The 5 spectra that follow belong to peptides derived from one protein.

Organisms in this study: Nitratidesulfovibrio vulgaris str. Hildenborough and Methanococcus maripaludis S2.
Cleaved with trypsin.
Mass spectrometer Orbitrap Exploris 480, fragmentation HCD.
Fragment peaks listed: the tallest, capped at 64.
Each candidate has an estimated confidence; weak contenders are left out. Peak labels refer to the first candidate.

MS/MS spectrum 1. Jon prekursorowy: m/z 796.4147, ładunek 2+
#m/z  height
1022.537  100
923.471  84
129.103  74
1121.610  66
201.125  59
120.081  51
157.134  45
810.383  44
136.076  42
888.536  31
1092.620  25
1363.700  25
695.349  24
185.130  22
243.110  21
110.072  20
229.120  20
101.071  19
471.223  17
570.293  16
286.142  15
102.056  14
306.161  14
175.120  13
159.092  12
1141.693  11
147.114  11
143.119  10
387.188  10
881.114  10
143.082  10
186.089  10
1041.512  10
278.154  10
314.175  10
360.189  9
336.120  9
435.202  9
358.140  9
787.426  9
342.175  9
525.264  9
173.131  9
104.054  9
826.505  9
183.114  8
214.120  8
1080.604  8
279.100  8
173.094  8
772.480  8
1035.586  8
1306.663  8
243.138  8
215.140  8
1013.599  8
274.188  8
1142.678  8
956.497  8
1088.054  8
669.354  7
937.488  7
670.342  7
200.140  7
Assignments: y1 175.120, y2 306.161, y3 435.202, y5 695.349, y6 810.383, y7 923.471, y8 1022.537, y9 1121.610, y12 1363.700, b2 229.120, b3 286.142, b5 471.223, b6 570.293, b7 669.354, a2 201.125, internal GQ 186.089, internal GGQ 243.110, imm(Q) 101.071, imm(E) 102.056, imm(M) 104.054, imm(F) 120.081
ID: DIGGQVVIDFIEMR - confident, 99%

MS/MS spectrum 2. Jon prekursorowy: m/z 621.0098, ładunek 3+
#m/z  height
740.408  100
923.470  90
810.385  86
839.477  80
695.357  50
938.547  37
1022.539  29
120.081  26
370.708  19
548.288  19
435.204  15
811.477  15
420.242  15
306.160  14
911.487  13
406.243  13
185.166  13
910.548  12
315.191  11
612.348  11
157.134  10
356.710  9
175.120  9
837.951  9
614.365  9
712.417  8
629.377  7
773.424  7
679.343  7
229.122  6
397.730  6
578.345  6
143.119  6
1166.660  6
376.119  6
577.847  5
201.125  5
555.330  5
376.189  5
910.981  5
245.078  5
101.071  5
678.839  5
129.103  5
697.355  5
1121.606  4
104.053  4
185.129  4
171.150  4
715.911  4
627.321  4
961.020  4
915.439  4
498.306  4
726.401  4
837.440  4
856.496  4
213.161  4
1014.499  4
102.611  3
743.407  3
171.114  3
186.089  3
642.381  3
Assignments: y1 175.120, y2 306.160, y3 435.204, y4 548.288, y5 695.357, y6 810.385, y7 923.470, y8 1022.539, y9 1121.606, b4 498.306, b5 555.330, b6 612.348, b7 740.408, b7++ 370.708, b8 839.477, b8++ 420.242, b9 938.547, b11 1166.660, a7 712.417, a8 811.477, a9 910.548, internal IG-CO 143.119, internal IG 171.114, internal VI-CO 185.166, internal GQ 186.089, internal VI 213.161, internal IDF 376.189, imm(Q) 101.071, imm(M) 104.053, imm(F) 120.081
ID: LRDIGGQVVIDFIEMR - confident, 99%

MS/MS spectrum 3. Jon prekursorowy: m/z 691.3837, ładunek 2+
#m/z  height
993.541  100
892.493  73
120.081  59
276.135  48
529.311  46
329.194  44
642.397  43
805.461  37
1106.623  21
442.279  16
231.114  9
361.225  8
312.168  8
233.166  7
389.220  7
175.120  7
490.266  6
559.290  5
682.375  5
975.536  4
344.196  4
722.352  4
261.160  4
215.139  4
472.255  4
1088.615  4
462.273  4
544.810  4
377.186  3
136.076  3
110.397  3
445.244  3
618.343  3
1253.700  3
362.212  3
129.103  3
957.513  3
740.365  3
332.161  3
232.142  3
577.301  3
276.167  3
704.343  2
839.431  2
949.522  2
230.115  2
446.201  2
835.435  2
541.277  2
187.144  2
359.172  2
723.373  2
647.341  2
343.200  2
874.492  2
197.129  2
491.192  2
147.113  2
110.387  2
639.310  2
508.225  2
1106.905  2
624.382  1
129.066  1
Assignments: y1 175.120, y2 232.142, y3 329.194, y4 442.279, y5 529.311, y6 642.397, y7 805.461, y8 892.493, y9 993.541, y10 1106.623, y11 1253.700, b2 129.066, b3 276.135, b4 389.220, b5 490.266, b6 577.301, b7 740.365, y3-NH3 312.168, y6-H2O 624.382, y9-H2O 975.536, y10-H2O 1088.615, y10-H2O++ 544.810, y11-H2O++ 618.343, b5-H2O 472.255, b6-H2O 559.290, b7-H2O 722.352, b8-H2O 835.435, a4 361.225, a5 462.273, prec-H2O++ 682.375, internal LT-CO 187.144, internal LT-H2O 197.129, internal LT 215.139, internal FL-CO 233.166, internal FL 261.160, internal FLT-H2O 344.196, internal FLT 362.212, imm(F) 120.081, imm(Y) 136.076
ID: GAFLTSYLSLPGR - confident, 99%

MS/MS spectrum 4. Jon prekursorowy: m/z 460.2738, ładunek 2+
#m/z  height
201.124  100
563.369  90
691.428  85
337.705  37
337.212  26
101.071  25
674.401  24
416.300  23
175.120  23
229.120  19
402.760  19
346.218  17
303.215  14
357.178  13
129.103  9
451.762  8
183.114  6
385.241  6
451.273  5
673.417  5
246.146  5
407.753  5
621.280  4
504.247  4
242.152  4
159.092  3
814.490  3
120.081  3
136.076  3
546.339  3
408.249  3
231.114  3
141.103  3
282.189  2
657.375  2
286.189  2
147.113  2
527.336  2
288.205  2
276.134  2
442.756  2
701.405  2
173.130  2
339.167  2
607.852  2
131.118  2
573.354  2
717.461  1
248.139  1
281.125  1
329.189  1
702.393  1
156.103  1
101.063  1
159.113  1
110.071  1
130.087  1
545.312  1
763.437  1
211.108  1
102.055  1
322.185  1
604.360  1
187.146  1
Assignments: y1 175.120, y2 303.215, y3 416.300, y4 563.369, y4++ 282.189, y5 691.428, y5++ 346.218, y6++ 402.760, b2 229.120, b3 357.178, b4 504.247, y2-NH3 286.189, y4-NH3 546.339, y5-NH3 674.401, y5-NH3++ 337.705, b2-H2O 211.108, b3-H2O 339.167, a2 201.124, prec-H2O++ 451.273, prec-NH3++ 451.762, internal LQ 242.152, internal QF-CO 248.139, internal QF 276.134, imm(Q) 101.071, imm(F) 120.081
ID: DLQFLKR - confident, 99%

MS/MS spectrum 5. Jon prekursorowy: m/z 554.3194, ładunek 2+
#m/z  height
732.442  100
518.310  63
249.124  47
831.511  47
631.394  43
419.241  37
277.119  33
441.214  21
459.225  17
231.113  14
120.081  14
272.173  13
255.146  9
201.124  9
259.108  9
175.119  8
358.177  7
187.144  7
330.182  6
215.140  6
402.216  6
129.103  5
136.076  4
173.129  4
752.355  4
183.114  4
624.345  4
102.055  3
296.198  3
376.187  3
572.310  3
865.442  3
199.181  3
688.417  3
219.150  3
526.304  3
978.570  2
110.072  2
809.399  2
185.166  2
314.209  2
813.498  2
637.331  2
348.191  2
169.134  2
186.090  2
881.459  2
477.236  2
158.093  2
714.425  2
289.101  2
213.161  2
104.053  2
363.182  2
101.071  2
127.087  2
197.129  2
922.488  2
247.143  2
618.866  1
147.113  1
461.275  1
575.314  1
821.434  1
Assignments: y1 175.119, y2 272.173, y3 419.241, y4 518.310, y5 631.394, y6 732.442, y7 831.511, b2 277.119, b3 376.187, b4 477.236, y1-NH3 158.093, y2-NH3 255.146, y3-NH3 402.216, y6-H2O 714.425, y7-H2O 813.498, b2-H2O 259.108, b3-H2O 358.177, b4-H2O 459.225, b5-H2O 572.310, a1 102.055, a2 249.124, a3 348.191, internal VT-CO 173.129, internal VT-H2O 183.114, internal LV-CO 185.166, internal TL-CO 187.144, internal TL-H2O 197.129, internal VT 201.124, internal LV 213.161, internal TL 215.140, internal FV-CO 219.150, internal FV 247.143, internal VTL-H2O 296.198, internal VTL 314.209, internal FVTL 461.275, imm(F) 120.081
ID: EFVTLVFPR - confident, 99%

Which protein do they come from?
Ribonuclease G (DVU_3055, Q726Q1, Nitratidesulfovibrio vulgaris).

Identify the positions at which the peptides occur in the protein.
GAFLTSYLSLPGR (123-135), DLQFLKR (193-199), EFVTLVFPR (252-260), LRDIGGQVVIDFIEMR (346-361), DIGGQVVIDFIEMR (348-361).

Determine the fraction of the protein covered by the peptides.
They account for 45 of the protein's 489 residues (9%).